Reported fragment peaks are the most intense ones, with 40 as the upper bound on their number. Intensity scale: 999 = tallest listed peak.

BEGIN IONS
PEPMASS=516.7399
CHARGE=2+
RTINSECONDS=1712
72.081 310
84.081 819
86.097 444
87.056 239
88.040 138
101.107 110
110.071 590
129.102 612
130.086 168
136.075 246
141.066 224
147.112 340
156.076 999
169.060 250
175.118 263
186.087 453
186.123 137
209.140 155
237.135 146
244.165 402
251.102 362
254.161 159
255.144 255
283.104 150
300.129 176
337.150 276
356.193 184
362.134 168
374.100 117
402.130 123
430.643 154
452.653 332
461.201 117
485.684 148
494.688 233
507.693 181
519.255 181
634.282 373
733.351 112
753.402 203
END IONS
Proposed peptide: ANNVDYTVH (almost certain)
Modified residues: none; Calculated mass: 1031.4672 Da; Error: -1.9 ppm; Matched intensity: 43%; Bonds covered: 7 of 8; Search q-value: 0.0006
Identified fragments: imm(V) = 72.081, imm(N) = 87.056, imm(D) = 88.040, imm(H) = 110.071, imm(Y) = 136.075, y1+ = 156.076, b2-NH3+ = 169.060, b2+ = 186.087, y2-H2O+ = 237.135, y2+ = 255.144, b3-NH3+ = 283.104, b3+ = 300.129, y3+ = 356.193, y4+ = 519.255, y5+ = 634.282, y6+ = 733.351

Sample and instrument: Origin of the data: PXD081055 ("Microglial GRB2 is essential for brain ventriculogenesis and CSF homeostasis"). Source species: Mus musculus. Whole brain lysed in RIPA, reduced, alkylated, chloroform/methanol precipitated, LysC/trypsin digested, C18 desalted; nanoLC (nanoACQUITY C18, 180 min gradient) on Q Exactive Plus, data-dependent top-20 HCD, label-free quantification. Recorded for this sample: material: whole brain; genotype: microglia-specific Grb2 knockout (Cx3cr1-Cre Grb2 fl/fl); health: hydrocephalus. The proteins had been digested by trypsin. Instrument = Q Exactive Plus; fragmentation = HCD.